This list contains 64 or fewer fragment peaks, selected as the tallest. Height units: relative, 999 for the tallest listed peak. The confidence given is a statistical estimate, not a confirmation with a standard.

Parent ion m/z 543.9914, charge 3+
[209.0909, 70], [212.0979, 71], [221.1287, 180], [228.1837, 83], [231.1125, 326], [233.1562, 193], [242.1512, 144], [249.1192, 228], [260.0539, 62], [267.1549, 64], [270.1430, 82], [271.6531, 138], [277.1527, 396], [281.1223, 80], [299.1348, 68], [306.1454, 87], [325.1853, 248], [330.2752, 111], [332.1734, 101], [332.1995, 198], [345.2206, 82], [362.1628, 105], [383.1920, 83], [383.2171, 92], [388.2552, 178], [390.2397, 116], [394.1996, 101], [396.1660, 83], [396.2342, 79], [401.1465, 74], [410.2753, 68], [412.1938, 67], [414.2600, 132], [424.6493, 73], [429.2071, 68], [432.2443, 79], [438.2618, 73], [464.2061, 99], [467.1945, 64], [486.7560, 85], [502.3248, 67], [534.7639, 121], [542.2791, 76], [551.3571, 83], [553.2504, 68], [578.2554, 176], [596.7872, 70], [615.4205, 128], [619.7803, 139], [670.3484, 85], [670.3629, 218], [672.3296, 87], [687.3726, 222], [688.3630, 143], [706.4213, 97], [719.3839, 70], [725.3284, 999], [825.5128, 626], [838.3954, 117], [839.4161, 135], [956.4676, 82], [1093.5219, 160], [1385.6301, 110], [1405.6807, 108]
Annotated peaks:
388.2552: y3+ +LQK
825.5128: y7+
277.1527: b2+ +YL
390.2397: b3+ +I
688.3630: b6-H2O+
Peptide call: YLIQSTVPNILLQK
Assignment confidence: fairly high
Modifications: none
Error: +1.4 ppm
Matched intensity: 16%
Bonds covered: 4 of 13
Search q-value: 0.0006
Order not shown by the fragments: Y1-L2, Q4-V7, P8-L11, L12-K14

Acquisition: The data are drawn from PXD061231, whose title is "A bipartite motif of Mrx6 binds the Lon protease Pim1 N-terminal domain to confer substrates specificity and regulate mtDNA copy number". Derived from Saccharomyces cerevisiae. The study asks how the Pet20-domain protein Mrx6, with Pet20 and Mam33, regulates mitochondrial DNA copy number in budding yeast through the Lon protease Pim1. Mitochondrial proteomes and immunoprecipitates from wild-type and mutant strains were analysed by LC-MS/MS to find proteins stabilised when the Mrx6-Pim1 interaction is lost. Experimental condition: material: mitochondria. Proteolysis was carried out with trypsin. For these measurements the instrument was impact II. Multiply charged fragments may be listed at their singly charged m/z, since the data were charge-deconvoluted.